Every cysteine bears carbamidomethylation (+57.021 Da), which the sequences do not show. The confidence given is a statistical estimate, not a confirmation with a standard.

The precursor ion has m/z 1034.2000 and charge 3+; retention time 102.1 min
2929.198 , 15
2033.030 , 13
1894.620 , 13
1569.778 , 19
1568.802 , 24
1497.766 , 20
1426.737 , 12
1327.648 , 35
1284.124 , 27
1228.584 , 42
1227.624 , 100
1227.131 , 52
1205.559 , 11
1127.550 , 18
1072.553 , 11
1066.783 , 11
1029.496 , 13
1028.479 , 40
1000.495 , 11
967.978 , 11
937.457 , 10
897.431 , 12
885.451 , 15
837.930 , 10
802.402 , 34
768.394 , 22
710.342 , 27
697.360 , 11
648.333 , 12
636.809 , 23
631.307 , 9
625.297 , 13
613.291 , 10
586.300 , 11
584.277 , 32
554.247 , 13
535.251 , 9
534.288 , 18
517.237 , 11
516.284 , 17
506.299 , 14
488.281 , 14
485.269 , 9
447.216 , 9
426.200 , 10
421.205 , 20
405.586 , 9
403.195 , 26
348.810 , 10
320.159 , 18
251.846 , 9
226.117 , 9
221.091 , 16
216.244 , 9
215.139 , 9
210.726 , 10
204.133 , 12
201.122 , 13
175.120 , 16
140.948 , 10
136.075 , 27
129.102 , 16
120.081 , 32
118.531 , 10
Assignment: YGVTINPNVDQAFIAAVVTVMEAIHNEGK
ID confidence: confident, 99%
Calculated monoisotopic mass: 3099.5699 Da
Intensity explained: 62%
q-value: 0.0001
Source protein: Tubby C-terminal domain-containing protein (AXG93_3040s1160, A0A176VZR2)
Organism: Marchantia polymorpha
Neutral mass: 3099.578 Da
Stretches of unproven order: Y1-G2, P7-I14, N26-E27, G28-K29
What each peak is: imm(F) 120.081, y1-H2O 129.102, imm(Y) 136.075, int. VT 201.122, y2 204.133, int. TI 215.139, b2 221.091, b3 320.159, b4-H2O 403.195, b4 421.205, y4 447.216, a5 506.299, b5-H2O 516.284, b5 534.288, y5 584.277, b6-NH3 631.307, b6 648.333, y6 697.360, y7 768.394, y8 897.431, y9 1028.479, y10 1127.550, y23^2 1227.131, y23^2 isotope 1227.624, y11 1228.584, y24^2 1284.124, y12 1327.648, y13 1426.737, y14 1497.766, y15 1568.802

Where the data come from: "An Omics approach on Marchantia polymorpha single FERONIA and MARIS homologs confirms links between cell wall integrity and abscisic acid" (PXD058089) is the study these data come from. The biological source of the sample is Marchantia polymorpha. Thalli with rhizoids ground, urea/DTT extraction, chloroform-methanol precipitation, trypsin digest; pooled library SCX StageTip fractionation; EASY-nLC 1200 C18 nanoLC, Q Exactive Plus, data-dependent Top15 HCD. Sample conditions: run type: fraction series; material: thallus with rhizoids; pooled conditions: Tak-1, Tak-2, Mpfer-1, Mpmri-1; extract: strong cation exchange fractionation; fraction: SCX fraction 7. For digestion, trypsin was used. Instrument used: Q Exactive Plus. Fragmentation used: HCD.